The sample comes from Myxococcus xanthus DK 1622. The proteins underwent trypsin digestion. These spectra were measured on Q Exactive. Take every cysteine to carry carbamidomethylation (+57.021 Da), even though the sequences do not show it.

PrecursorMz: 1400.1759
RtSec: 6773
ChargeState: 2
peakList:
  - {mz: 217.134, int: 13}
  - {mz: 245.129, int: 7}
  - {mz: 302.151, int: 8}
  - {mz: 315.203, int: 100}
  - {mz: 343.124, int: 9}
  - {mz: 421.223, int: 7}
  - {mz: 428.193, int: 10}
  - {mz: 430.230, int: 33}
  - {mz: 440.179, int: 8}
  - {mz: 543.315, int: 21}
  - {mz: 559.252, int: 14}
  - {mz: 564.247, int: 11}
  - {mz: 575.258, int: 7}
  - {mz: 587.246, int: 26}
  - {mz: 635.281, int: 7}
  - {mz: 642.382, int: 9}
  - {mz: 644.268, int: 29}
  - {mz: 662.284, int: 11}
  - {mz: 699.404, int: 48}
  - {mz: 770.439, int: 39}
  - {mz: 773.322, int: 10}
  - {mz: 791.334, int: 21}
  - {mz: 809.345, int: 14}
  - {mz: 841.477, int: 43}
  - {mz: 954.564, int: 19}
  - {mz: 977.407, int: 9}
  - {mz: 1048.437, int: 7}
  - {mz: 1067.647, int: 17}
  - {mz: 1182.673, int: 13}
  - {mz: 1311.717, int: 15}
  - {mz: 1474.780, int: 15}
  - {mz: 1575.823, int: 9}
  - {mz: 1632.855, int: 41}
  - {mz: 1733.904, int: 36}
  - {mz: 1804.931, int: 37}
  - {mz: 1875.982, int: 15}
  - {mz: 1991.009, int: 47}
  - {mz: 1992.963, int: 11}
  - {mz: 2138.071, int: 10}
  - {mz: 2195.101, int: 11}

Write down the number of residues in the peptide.
Residues: 28.

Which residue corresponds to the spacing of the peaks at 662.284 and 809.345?
Gap: 147.061 | Match: phenylalanine (F) | Residue mass: 147.068

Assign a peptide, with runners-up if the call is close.
ESSGPFGFN(deam)AATGTYEDLLAAGVIDPAK
Probability correct: 95%
Close rivals: none

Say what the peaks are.
y3 = 315.203, y7 = 699.404, y20 = 1991.009, y9 = 841.477, y16 = 1632.855, y8 = 770.439, y18 = 1804.931, y17 = 1733.904, y4 = 430.230, b7-H2O = 644.268, b6-H2O = 587.246, b8-H2O = 791.334, y5 = 543.315, y10 = 954.564, y11 = 1067.647, y19 = 1875.982, y14 = 1474.780, y13 = 1311.717, b8 = 809.345, y12 = 1182.673, PF-CO internal = 217.134, b7 = 662.284, y22 = 2195.101, PFGFN(deam) internal = 564.247, y21 = 2138.071, b4-H2O = 343.124, b10-H2O = 977.407, y6 = 642.382, y15 = 1575.823, b5-H2O = 440.179, GPF internal = 302.151, b11-H2O = 1048.437, PF internal = 245.129, PFGFN(deam)A internal = 635.281

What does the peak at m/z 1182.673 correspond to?
The peak at m/z 1182.673 is y12: the last 12 residues (DLLAAGVIDPAK), charge 1+.

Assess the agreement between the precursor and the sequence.
Referenced to the computed m/z of 1400.1716, the error is +3.1 ppm.